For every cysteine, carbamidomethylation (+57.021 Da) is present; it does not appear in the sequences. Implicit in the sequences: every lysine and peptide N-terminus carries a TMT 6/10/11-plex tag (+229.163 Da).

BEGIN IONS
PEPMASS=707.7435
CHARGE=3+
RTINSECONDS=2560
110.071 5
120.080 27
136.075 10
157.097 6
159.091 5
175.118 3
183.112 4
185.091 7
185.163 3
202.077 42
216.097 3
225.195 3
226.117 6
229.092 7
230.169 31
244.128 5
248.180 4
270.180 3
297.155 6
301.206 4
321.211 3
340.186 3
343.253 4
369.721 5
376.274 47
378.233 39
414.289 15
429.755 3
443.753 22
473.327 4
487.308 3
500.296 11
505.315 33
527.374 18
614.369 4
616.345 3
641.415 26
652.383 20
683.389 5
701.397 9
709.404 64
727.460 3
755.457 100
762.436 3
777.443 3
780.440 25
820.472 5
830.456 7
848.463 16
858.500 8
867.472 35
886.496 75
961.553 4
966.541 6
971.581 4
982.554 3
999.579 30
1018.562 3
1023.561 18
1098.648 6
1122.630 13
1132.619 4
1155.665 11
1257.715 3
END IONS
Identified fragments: F immonium 120.080, VG internal 157.097, SAG internal 216.097, GVS-H2O internal 226.117, NN internal 229.092, whole tag 230.169, GVS internal 244.128, IVG internal 270.180, b1 301.206, y1 376.274, b2 414.289, y2-H2O 487.308, y2 505.315, b3 527.374, b4 641.415, y3 652.383, y4 709.404, a5 727.460, b5 755.457, y5-H2O 762.436, y5 780.440, a6 858.500, y6 867.472, b6 886.496, y7 966.541, a7 971.581, b7-NH3 982.554, b7 999.579, y8 1023.561, b8 1098.648, y9 1122.630, b9 1155.665
What it could be: {"ALINNMIVGVSAGFEK": "99%"}
Molecular formula: C90[13C]8H163N21[15N]2O26S | Calculated monoisotopic mass: 2120.2069 Da | Error: +0.8 ppm | Backbone bonds with an ion: 15 of 15 | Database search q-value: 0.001 | From protein: Large ribosomal subunit protein uL6 (rplF, A0A1Z3W7M0)

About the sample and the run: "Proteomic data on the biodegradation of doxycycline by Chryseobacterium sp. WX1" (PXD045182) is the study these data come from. Organism of origin: Chryseobacterium sp. P567. The sample: strain: WX1; material: cells; time: 24 h; medium: doxycycline degradation medium. Cleavage enzyme: trypsin. Tandem mass spectra were obtained on Orbitrap Exploris 480 by means of HCD fragmentation.